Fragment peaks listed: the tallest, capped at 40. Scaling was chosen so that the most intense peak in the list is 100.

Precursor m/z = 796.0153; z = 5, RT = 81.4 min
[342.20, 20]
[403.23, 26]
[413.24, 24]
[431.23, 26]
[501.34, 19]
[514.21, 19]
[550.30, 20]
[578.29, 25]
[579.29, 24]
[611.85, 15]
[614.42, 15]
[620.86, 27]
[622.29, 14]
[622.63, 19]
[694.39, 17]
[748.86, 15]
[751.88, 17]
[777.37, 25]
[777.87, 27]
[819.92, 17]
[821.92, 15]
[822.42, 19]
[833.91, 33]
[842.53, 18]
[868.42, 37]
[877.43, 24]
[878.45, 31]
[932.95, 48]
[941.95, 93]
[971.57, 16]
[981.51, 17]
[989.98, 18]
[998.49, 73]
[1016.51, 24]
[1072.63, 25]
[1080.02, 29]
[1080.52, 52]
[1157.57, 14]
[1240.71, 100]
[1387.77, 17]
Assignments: 501.34 [y4], 614.42 [y5], 842.53 [y7], 971.57 [y8], 1072.63 [y9], 1240.71 [y11], 620.86 [y11 2+], 1387.77 [y12], 694.39 [y12 2+], 1016.51 [b9], 748.86 [b13 2+], 777.37 [b14 2+], 833.91 [b15 2+], 877.43 [b16 2+], 941.95 [b17 2+], 998.49 [b18 2+], 1080.02 [b19 2+], 611.85 [y11-H2O 2+], 868.42 [b16-H2O 2+], 932.95 [b17-H2O 2+], 989.98 [b18-NH3 2+], 342.20 [internal-DIL], 431.23 [internal-LYPG], 514.21 [internal-PATED], 578.29 [internal-PGIYF], 777.87 [b14 2+ iso1], 1080.52 [b19 2+ iso1]
First choice: HN[+0.9840]DAHLTLIHIDDGLSELYPGIYFPATEDILQLLK
Estimated confidence: 0.80

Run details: In terms of species, the sample is from Escherichia coli. Proteins were digested with trypsin. Mass spectrometer Q Exactive, fragmentation HCD.